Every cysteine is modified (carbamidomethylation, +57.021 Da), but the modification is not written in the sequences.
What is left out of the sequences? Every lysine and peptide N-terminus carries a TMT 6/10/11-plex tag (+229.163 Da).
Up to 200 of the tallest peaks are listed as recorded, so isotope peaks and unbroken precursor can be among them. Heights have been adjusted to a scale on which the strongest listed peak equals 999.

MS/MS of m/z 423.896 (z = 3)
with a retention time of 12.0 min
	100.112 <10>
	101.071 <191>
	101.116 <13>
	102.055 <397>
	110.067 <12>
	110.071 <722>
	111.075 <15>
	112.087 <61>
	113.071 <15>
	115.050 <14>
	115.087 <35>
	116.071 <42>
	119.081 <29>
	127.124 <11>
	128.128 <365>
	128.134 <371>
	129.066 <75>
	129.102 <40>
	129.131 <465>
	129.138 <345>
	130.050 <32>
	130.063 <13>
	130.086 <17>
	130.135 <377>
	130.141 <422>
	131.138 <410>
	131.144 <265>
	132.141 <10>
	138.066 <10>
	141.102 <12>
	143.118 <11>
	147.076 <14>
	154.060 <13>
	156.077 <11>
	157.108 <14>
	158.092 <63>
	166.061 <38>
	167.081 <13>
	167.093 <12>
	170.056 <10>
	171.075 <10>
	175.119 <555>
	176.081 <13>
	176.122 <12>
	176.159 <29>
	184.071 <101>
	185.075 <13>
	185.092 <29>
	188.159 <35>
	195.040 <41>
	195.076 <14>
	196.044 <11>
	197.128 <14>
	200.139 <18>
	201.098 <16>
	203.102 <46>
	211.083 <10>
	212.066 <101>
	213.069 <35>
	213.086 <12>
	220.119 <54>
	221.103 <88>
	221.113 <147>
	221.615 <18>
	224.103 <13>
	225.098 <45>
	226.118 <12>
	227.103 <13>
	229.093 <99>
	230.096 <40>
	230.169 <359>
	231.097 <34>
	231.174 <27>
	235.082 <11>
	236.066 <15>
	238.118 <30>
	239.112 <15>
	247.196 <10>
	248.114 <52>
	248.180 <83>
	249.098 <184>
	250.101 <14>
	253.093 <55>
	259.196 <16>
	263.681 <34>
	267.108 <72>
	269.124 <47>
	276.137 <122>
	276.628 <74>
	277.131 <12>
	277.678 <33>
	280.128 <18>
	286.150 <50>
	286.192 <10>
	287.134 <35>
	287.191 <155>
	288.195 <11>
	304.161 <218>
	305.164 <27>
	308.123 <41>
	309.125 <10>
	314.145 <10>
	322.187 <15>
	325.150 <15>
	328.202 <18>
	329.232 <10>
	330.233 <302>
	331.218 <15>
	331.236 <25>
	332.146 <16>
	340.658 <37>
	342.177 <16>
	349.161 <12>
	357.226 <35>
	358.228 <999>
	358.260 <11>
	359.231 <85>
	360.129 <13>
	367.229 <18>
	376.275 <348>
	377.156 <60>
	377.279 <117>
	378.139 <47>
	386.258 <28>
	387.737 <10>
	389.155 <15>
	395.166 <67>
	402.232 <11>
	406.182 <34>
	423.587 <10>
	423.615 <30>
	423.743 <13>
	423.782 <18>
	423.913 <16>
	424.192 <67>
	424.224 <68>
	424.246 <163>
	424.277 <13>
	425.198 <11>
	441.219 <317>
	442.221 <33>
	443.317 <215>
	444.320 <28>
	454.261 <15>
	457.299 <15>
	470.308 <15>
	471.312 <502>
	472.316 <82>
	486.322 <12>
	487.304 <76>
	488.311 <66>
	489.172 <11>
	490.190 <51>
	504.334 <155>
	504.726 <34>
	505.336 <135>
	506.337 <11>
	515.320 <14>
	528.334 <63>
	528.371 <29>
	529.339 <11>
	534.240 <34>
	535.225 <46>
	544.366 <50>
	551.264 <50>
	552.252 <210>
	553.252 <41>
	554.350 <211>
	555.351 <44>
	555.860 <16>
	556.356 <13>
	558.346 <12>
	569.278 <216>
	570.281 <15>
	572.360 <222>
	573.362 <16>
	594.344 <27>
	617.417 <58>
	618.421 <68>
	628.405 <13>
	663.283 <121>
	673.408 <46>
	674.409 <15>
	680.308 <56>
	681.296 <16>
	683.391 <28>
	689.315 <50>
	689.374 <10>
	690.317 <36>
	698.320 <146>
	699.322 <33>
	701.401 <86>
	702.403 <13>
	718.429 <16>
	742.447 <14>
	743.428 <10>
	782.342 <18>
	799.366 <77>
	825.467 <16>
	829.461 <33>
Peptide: GALTEQHER
Estimated probability: 0.99
PTMs: only the fixed ones
Theoretical neutral mass: 1268.6676 Da
Bond coverage: 8 of 8
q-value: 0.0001
Protein: Protein bicaudal D homolog 1 (BICD1, Q96G01)
Residues: 359-367
Precursor neutral mass: 1268.666 Da
Fragment annotation:
- immonium Q, 101.071
- immonium E, 102.055
- immonium H, 110.071
- immonium H isotope, 111.075
- immonium R-NH3, 112.087
- reporter, 127.124
- reporter, 128.128
- reporter, 128.134
- reporter, 129.131
- reporter, 129.138
- reporter, 130.135
- reporter, 130.141
- reporter, 131.138
- reporter, 131.144
- reporter isotope, 132.141
- y1-H2O, 157.108
- y1-NH3, 158.092
- y1, 175.119
- y1 isotope, 176.122
- int. TE-CO, 203.102
- int. TE-H2O, 213.086
- y3++, 221.113
- y3++ isotope, 221.615
- intact tag, 230.169
- int. TE, 231.097
- intact tag isotope, 231.174
- int. HE-CO, 239.112
- int. HE-H2O, 249.098
- int. HE-H2O isotope, 250.101
- a1, 259.196
- int. HE, 267.108
- y4-H2O++, 276.137
- y4-NH3++, 276.628
- y4-NH3++ isotope, 277.131
- y2-H2O, 286.150
- y2-NH3, 287.134
- b1, 287.191
- b1 isotope, 288.195
- y2, 304.161
- y2 isotope, 305.164
- a2, 330.233
- a2 isotope, 331.236
- y5-H2O++, 340.658
- b2, 358.228
- b2 isotope, 359.231
- int. EQH-H2O, 377.156
- int. EQH, 395.166
- y3, 441.219
- y3 isotope, 442.221
- a3, 443.317
- a3 isotope, 444.320
- b3, 471.312
- b3 isotope, 472.316
- a4, 544.366
- y4-H2O, 551.264
- y4-NH3, 552.252
- y4-NH3 isotope, 553.252
- b4-H2O, 554.350
- b4-H2O isotope, 555.351
- b4-H2O 2nd isotope, 556.356
- y4, 569.278
- y4 isotope, 570.281
- b4, 572.360
- b4 isotope, 573.362
- a5, 673.408
- a5 isotope, 674.409
- y5-H2O, 680.308
- y5-NH3, 681.296
- b5-H2O, 683.391
- y5, 698.320
- y5 isotope, 699.322
- b5, 701.401
- b5 isotope, 702.403
- y6-NH3, 782.342
- y6, 799.366
- b6, 829.461

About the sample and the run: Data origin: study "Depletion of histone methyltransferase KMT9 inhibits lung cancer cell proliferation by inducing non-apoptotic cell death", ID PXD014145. The analysed material came from Homo sapiens. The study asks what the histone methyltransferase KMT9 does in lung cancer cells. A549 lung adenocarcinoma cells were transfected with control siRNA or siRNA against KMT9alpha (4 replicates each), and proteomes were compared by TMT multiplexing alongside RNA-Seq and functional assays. The sample: strain: A549; material: cells; time: 3 days after transfection; medium: DMEM with 10% fetal calf serum; mixed conditions: siControl and siKMT9alpha knock-down, 4 replicates each. Enzymatic digestion was performed using trypsin. Instrument = Q Exactive; fragmentation = HCD.